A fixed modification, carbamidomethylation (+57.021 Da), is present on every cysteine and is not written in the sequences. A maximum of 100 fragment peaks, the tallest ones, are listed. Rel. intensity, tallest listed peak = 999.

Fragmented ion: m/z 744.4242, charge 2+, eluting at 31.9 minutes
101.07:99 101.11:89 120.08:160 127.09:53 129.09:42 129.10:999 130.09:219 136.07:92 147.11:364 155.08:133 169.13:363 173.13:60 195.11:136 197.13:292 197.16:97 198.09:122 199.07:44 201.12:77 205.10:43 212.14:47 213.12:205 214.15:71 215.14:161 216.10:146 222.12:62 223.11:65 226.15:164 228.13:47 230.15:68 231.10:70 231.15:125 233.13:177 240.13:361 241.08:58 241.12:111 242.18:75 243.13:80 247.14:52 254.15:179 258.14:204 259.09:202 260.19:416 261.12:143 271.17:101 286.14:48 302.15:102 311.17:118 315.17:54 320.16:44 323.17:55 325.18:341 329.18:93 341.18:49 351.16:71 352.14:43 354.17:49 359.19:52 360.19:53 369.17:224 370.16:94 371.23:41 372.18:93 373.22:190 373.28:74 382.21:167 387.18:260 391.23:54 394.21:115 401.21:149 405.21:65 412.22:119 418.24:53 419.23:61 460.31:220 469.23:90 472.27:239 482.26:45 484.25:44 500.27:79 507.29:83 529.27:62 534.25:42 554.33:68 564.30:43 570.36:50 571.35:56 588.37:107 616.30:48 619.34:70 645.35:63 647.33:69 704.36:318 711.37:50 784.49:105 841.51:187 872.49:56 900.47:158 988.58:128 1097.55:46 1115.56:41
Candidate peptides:
  KEEIFGPVQSILK, 99%
Modified residues: none
Calculated mass: 1486.8395 Da
Precursor error: -3.8 ppm
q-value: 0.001
Order not shown by the fragments: K1-E2, P7-V8
Identified fragments: 147.11 y1; 260.19 y2; 373.28 y3; 460.31 y4; 588.37 y5; 784.49 y7; 841.51 y8; 988.58 y9; 258.14 b2; 387.18 b3; 500.27 b4; 647.33 b5; 704.36 b6; 900.47 b8; 1115.56 b10; 129.10 y1-H2O; 130.09 y1-NH3; 242.18 y2-H2O; 571.35 y5-NH3; 240.13 b2-H2O; 241.12 b2-NH3; 369.17 b3-H2O; 370.16 b3-NH3; 482.26 b4-H2O; 1097.55 b10-H2O; 101.11 a1; 230.15 a2; 359.19 a3; 472.27 a4; 619.34 a5; 254.15 internal GPV; 302.15 internal FGP; 311.17 internal QSI-H2O; 315.17 internal VQS; 325.18 internal PVQ; 329.18 internal QSI; 382.21 internal GPVQ; 401.21 internal FGPV; 412.22 internal PVQS; 101.07 immonium Q; 120.08 immonium F

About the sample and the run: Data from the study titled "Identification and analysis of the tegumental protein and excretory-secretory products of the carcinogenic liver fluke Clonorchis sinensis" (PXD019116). The study's record names Rattus norvegicus and Clonorchis sinensis. Proteins were proteolysed with trypsin. Analysis was carried out on LTQ Orbitrap Elite.